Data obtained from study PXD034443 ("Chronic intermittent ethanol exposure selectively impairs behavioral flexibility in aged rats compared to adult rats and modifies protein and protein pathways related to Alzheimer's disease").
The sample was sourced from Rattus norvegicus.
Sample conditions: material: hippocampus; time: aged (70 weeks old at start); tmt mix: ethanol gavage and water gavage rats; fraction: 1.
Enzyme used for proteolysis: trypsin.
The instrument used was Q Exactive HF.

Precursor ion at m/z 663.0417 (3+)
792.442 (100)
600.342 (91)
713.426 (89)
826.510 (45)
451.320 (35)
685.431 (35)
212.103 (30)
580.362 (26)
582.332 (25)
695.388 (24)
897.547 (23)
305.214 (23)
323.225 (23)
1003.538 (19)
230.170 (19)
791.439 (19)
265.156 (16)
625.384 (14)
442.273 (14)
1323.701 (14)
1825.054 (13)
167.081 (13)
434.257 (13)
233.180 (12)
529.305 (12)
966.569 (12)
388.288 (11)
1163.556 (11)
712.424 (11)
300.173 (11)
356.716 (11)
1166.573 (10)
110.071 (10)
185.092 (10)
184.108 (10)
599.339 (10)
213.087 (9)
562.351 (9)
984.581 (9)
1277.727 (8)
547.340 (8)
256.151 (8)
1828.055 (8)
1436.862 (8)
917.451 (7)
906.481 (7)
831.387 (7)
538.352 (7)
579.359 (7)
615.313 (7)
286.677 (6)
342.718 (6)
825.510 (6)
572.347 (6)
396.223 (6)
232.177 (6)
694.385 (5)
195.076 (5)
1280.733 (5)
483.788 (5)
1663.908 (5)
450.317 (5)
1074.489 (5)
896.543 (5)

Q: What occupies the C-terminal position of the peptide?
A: Lysine (K)

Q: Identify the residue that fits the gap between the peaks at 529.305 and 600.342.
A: Observed 71.037, residue mass 71.037, matched to alanine (A).

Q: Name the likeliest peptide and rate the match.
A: (+304.21)-HSAILASPNPDEK(+304.21)
How sure: 99%

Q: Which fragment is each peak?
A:
110.071 Imm-H
167.081 int SP-H2O
184.108 int PN-CO
185.092 int SP
212.103 int PN
213.087 int PD
256.151 b2-H2O++
265.156 b2++
305.214 intact tag
442.273 b1+
451.320 y1+
483.788 b7-H2O++
529.305 b2+
562.351 y2-H2O+
572.347 a3+
580.362 y2+
582.332 b3-H2O+
600.342 b3+
685.431 a4+
694.385 y10++
695.388 y3+
713.426 b4+
792.442 y4+
826.510 b5+
897.547 b6+
906.481 y5+
966.569 b7-H2O+
984.581 b7+
1003.538 y6+

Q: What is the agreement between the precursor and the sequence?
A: Calculation gives m/z 663.0417, hence an error of +0.1 ppm.